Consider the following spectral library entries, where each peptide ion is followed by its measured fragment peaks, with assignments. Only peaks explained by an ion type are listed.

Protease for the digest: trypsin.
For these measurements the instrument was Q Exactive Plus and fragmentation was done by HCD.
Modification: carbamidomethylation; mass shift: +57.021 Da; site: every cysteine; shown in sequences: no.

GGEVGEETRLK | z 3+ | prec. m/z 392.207
84.045 30 imm. E-H2O
84.081 93 imm. K-NH3
86.097 67 imm. L/I
87.056 41 a2
102.055 77 imm. E
112.087 7 imm. R-NH3
115.050 69 b2
129.102 100 y1-H2O
130.086 37 y1-NH3
147.113 51 y1
157.097 14 internal VG
159.076 44 internal GE-CO
187.071 48 internal GE
201.123 26 internal EV-CO
211.107 8 internal EV-H2O
229.116 6 internal EV
244.092 27 b3
260.196 8 y2
314.692 8 y5-H2O²⁺
323.698 10 y5²⁺
379.213 18 y6-H2O²⁺
388.219 11 y6²⁺
407.723 13 y7-H2O²⁺
416.729 83 y7²⁺
466.264 34 y8²⁺
514.757 8 b10²⁺
517.345 30 y4
521.778 13 y9-H2O²⁺
628.377 10 y5-H2O
629.363 6 y5-NH3
646.387 45 y5
775.428 10 y6
814.438 7 y7-H2O
832.451 50 y7
Match confidence: confident, 99%

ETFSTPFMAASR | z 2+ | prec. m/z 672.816
102.055 9 a1
120.081 68 imm. F
175.119 10 y1
203.102 8 a2
207.112 5 internal FS-CO
213.086 21 b2-H2O
217.098 6 internal FS-H2O
217.133 4 internal PF-CO
221.127 5 internal TF-CO
231.096 11 b2
235.105 4 internal FS
245.128 5 internal PF
249.122 3 internal TF
333.186 4 y3
360.154 10 b3-H2O
390.196 7 y7²⁺
404.223 8 y4
431.715 7 y8-H2O²⁺
447.189 4 b4-H2O
535.264 10 y5
682.332 9 y6
762.357 4 y7-NH3
779.384 100 y7
880.430 14 y8
967.463 22 y9
1114.532 12 y10
Match confidence: confident, 99%

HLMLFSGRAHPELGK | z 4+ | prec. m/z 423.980
120.080 80 imm. F
129.102 100 y1-H2O
130.086 57 y1-NH3
147.112 88 y1
186.122 16 y2-H2O
204.133 27 y2
223.154 43 a2
251.149 55 b2
272.159 39 y5²⁺
317.216 25 y3
364.178 28 b3-H2O
382.189 20 b3
446.260 16 y4
495.271 17 b4
526.283 13 y10²⁺
543.312 26 y5
575.797 12 b10²⁺
599.818 13 y11²⁺
Match confidence: confident, 99%